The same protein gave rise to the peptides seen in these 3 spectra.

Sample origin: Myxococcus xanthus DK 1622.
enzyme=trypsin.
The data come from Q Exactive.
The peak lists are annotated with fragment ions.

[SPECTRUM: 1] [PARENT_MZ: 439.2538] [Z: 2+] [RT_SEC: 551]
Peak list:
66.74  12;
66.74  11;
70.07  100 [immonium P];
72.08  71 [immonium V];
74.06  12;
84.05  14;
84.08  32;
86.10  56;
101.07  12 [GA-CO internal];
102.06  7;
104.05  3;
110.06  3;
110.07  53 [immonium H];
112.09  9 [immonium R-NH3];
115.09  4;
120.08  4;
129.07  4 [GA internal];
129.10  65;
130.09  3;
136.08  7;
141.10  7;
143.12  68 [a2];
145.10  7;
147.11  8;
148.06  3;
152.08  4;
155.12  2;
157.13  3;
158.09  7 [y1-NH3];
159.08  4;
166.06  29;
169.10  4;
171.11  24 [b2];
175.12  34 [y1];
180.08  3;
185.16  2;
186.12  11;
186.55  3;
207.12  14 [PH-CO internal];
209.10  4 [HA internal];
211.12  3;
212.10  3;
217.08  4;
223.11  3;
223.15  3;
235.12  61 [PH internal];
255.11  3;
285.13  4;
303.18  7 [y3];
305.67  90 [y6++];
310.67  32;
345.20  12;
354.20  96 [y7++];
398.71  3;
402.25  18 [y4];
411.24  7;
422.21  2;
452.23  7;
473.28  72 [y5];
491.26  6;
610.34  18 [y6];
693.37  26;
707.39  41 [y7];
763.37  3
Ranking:
* AVPHAVGAR | firm, 99%

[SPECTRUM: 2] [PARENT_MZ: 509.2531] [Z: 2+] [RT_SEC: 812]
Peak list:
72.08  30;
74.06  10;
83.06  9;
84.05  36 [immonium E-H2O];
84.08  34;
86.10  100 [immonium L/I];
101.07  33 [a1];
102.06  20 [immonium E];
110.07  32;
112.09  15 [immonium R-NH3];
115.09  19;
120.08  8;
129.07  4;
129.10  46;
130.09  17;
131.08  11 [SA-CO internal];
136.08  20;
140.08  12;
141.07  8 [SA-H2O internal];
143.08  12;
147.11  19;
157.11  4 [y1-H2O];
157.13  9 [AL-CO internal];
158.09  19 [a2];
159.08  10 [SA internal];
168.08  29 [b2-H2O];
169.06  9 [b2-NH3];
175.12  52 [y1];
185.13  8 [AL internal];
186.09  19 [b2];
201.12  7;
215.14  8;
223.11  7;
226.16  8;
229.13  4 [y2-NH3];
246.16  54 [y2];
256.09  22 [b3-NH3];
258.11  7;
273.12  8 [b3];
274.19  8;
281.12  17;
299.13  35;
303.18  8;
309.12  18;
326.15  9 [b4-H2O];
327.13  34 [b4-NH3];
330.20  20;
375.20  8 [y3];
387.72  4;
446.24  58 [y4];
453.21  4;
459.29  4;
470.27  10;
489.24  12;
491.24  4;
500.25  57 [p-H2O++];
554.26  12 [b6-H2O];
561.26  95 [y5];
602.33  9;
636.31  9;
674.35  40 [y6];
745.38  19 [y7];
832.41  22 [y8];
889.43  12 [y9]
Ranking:
* QGSALDAEAR | firm, 99%

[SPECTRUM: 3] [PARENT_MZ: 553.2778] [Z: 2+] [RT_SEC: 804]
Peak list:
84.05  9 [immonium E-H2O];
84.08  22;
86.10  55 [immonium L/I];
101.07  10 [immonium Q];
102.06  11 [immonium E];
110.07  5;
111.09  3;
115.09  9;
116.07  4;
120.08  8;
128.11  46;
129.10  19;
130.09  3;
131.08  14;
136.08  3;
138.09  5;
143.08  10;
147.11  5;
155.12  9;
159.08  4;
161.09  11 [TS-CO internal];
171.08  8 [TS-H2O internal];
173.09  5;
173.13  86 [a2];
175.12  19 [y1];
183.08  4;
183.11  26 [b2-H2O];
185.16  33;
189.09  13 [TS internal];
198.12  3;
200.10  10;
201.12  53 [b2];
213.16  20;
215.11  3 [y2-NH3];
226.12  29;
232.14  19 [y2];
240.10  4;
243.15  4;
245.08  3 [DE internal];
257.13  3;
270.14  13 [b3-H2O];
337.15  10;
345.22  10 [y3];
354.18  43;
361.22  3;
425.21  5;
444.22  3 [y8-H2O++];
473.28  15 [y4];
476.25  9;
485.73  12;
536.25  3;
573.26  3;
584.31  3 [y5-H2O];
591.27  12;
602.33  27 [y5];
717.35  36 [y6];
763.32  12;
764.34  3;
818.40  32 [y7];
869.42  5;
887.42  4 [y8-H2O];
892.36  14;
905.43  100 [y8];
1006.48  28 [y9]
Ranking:
* VTSTDEQLGR | firm, 99%

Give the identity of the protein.
exoribonuclease II (MXAN_0024, Q1DGB6).

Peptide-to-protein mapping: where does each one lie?
AVPHAVGAR (168-176), QGSALDAEAR (225-234), VTSTDEQLGR (615-624).

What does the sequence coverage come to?
Residues covered: 29; residues in the protein: 631; coverage: 5%.